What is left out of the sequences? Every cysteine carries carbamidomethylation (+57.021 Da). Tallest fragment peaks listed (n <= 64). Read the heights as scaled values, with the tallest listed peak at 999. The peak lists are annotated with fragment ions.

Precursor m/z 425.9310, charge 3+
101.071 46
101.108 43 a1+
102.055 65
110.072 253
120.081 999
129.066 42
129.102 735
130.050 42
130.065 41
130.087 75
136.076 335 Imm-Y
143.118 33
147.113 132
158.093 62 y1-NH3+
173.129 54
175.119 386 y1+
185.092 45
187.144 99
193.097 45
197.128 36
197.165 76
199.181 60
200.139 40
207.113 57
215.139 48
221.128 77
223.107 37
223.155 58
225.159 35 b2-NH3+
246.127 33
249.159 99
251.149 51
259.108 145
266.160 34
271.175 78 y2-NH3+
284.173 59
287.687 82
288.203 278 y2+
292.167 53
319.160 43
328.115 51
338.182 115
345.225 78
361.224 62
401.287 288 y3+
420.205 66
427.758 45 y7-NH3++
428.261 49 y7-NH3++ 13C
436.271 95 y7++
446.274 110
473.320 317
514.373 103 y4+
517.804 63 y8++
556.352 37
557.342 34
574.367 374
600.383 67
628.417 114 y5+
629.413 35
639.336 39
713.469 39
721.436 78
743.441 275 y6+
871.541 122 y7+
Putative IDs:
- KLYKDNLIIR	very high
Modifications: none
Calculated monoisotopic mass: 1274.7711 Da
Mass error: +0.1 ppm
Precursor neutral mass: 1274.771 Da

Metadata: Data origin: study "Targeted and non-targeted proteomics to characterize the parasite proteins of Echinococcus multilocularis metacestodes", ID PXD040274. Sample: Echinococcus multilocularis. Experimental condition: material: metacestode vesicle tissue; method: nanoLC C18, Q Exactive, data-dependent label-free. Digestion protease: trypsin. These are HCD spectra.